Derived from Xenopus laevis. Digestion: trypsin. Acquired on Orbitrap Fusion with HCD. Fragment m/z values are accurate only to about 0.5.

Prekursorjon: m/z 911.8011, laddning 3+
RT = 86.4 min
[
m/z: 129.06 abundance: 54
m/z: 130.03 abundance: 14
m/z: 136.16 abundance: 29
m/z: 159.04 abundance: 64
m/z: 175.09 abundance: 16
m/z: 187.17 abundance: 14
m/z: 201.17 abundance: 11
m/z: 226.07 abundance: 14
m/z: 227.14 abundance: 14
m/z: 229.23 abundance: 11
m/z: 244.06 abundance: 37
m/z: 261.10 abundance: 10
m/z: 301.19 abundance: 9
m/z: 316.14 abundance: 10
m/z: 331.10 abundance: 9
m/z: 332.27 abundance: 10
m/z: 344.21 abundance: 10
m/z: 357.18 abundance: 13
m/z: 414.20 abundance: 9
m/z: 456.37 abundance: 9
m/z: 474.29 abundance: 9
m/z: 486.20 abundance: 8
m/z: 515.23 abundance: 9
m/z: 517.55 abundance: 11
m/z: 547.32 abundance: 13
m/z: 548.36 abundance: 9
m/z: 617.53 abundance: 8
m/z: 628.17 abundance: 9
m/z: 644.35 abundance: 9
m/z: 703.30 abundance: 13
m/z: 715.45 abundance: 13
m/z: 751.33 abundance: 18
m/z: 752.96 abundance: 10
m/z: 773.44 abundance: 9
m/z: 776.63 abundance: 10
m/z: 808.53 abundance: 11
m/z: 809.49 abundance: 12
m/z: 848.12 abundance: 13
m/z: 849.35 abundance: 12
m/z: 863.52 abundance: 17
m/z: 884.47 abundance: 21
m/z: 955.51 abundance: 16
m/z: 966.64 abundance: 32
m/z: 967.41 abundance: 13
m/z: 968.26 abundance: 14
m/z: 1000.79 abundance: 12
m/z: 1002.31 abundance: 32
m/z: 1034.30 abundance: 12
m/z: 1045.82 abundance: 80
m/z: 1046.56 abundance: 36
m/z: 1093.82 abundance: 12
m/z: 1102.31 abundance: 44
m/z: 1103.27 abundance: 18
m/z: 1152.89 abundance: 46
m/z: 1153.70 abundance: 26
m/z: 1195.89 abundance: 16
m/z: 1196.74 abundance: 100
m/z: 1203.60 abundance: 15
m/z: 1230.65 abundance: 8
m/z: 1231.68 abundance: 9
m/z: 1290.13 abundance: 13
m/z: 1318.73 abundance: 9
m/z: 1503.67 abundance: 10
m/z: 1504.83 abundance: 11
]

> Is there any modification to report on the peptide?
None.

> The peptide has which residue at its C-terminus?
The residue is lysine (K).

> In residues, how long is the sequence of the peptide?
27 residues long.

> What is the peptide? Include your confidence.
VGWSTLSASLDLGTDKFGFGFGGTGKK 0.99

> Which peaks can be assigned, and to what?
y3 332.27, y6 547.32, y8 751.33, y10 955.51, y19++ 966.64, y21++ 1045.82, y23++ 1152.89, y24++ 1195.89, b21++ 1093.82, a7 703.30, a2 or y1-H2O 129.06, b13++ or b6 644.35, b10 or y20++ 1002.31, y11 or y22++ 1102.31, y12 or b12 1230.65, y15 or b15 1503.67, immonium W 159.04

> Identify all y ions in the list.
y3, y6, y8, y10, y19, y21, y23 and y24.